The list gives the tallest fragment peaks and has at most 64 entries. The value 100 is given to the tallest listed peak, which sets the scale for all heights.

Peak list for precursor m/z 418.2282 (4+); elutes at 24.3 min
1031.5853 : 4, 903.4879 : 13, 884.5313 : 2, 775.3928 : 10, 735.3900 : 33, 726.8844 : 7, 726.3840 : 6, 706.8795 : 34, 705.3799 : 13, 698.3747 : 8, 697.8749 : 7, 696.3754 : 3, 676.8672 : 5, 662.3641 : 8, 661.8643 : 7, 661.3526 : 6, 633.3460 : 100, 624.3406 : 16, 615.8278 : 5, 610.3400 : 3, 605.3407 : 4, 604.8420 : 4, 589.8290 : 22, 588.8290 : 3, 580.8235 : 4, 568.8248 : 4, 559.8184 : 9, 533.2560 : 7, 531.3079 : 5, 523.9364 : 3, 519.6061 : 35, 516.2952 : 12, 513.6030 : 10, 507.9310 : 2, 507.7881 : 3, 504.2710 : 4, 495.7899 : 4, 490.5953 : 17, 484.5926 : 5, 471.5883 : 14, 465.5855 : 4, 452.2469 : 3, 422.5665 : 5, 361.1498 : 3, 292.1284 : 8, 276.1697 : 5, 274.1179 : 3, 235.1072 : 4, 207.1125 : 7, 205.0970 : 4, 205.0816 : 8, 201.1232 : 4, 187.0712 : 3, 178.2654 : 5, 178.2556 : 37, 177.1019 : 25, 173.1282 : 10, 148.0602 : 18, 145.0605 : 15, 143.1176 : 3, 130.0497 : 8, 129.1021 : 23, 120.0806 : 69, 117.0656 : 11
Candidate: LSGFSFKKNKKEAGE, 0.99
Modifications: none
Formula: C75H120N20O23
Monoisotopic mass: 1668.8835 Da
Matched intensity: 76%
Cleavages seen: 12 of 14
From protein: Myristoylated alanine-rich C-kinase substrate (MARCKS, P29966)
Protein positions: 166-180
Precursor neutral mass: 1668.884 Da
Fragment ions: 117.0656 internal-SG-CO | 120.0806 imm. F | 130.0497 y1-H2O | 145.0605 internal-SG | 148.0602 y1 | 173.1282 a2 | 177.1019 internal-GF-CO | 187.0712 y2-H2O | 201.1232 b2 | 205.0816 y2 | 205.0970 internal-GF | 207.1125 internal-FS-CO | 235.1072 internal-FS | 274.1179 internal-SGF-H2O | 276.1697 internal-FK | 292.1284 internal-SGF | 422.5665 y11+++ | 452.2469 y8++ | 471.5883 y12+++ | 490.5953 y13+++ | 516.2952 y9++ | 519.6061 y14+++ | 533.2560 y5 | 580.8235 y10-H2O++ | 589.8290 y10++ | 624.3406 y11-H2O++ | 633.3460 y11++ | 661.3526 y6 | 697.8749 y12-H2O++ | 698.3747 y12-H2O++ isotope | 706.8795 y12++ | 726.3840 y13-H2O++ | 726.8844 y13-H2O++ isotope | 735.3900 y13++ | 775.3928 y7 | 903.4879 y8 | 1031.5853 y9

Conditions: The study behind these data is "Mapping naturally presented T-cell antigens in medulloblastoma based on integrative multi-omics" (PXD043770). This sample is of Homo sapiens origin. The sample: material: brain tumor tissue; clinical group: medulloblastoma; extract: HLA class II immunoprecipitation (Tü39 and L243). No protease was added before measurement. For these measurements the instrument was Orbitrap Fusion Lumos and fragmentation was done by HCD.